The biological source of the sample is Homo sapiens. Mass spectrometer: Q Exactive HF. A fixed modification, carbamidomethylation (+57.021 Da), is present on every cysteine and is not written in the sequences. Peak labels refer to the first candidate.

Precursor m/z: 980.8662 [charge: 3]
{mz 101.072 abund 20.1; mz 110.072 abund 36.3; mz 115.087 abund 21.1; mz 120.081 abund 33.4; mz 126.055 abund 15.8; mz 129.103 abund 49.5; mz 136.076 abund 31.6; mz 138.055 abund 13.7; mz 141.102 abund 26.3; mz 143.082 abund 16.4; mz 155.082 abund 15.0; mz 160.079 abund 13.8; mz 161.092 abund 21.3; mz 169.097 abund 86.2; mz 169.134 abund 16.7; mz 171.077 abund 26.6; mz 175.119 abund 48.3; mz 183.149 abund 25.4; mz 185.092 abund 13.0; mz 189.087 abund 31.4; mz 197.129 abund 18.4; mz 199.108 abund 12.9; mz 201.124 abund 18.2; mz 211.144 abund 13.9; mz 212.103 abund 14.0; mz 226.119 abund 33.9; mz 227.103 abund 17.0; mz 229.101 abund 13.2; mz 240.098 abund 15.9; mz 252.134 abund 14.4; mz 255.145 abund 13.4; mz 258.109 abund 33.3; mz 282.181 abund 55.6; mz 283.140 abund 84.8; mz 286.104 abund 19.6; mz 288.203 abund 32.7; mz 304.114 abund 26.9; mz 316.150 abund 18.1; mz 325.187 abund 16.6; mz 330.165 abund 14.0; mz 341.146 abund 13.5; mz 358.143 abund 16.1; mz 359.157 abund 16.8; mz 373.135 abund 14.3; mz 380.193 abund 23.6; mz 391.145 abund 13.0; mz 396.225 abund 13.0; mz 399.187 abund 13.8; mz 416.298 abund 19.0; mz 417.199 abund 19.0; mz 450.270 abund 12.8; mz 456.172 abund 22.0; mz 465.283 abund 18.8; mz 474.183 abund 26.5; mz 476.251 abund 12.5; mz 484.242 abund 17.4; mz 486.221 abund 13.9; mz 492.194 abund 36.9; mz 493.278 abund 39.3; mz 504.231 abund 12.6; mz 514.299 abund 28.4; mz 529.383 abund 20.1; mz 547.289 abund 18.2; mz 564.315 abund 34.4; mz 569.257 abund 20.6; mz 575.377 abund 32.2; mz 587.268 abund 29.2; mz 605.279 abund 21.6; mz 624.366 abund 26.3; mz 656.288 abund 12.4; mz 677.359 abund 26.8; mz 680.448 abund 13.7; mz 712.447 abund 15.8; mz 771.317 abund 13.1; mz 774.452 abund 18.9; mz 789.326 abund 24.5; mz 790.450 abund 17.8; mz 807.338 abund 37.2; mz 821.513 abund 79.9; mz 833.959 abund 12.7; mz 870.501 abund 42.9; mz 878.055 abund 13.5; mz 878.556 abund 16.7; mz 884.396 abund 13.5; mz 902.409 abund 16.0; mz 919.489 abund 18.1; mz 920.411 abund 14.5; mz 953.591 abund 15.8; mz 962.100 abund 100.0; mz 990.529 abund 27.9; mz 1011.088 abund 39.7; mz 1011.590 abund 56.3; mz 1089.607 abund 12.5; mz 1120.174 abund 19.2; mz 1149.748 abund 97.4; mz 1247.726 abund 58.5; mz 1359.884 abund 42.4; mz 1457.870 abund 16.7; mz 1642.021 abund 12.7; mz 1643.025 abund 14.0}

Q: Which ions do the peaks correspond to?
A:
- y1 +R, 175.119
- y2 +L, 288.203
- y3 +K, 416.298
- y4 +I, 529.383
- y10, 1247.726
- y10 2+, 624.366
- y12 +PI, 1457.870
- y15 2+ +PAN, 870.501
- y18 2+ +PAL, 1011.088
- b2 +TS, 189.087
- b5 +STD, 492.194
- b6 +L, 605.279
- b8 +SD, 807.338
- y6-H3PO4, 712.447
- y10-H3PO4, 1149.748
- y10-H3PO4 2+, 575.377
- y12-H3PO4, 1359.884
- y12-H3PO4 2+, 680.448
- y15-H3PO4, 1642.021
- y15-H3PO4 2+, 821.513
- y16-H3PO4 2+, 878.055
- y18-H3PO4 2+, 962.100
- b2-H2O, 171.077
- b3-H2O, 258.109
- b4-H2O, 359.157
- b5-H2O, 474.183
- b6-H2O, 587.268
- b8-H2O, 789.326
- b9-H2O, 902.409
- a2, 161.092
- internal PA-CO, 141.102
- internal PA, 169.097
- internal PV-CO, 169.134
- internal IP-CO, 183.149
- internal PV, 197.129
- internal LS, 201.124
- internal IP, 211.144
- internal NP, 212.103
- internal IPA, 282.181
- internal PAN, 283.140
- internal STD-H2O, 286.104
- internal STD, 304.114
- internal DLS, 316.150
- internal NPI, 325.187
- internal TDL, 330.165
- internal PANP, 380.193
- internal SSTD, 391.145
- internal LPAN, 396.225
- internal STDL, 417.199
- internal PALPA, 450.270
- internal PANPI, 493.278
- internal PALPAN, 564.315
- y16-H3PO4 2+ iso1, 878.556
- y18 2+ iso1, 1011.590
- y15-H3PO4 iso1, 1643.025

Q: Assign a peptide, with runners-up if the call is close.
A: TSSTDLSDIPALPANPIPVIKNS(ph)IKLR, probability 0.99

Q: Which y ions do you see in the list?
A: y1, y2, y3, y4, y10, y12, y15 and y18.

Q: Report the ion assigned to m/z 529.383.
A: The peak at m/z 529.383 belongs to y4, i.e. the last 4 residues (IKLR), charge 1+.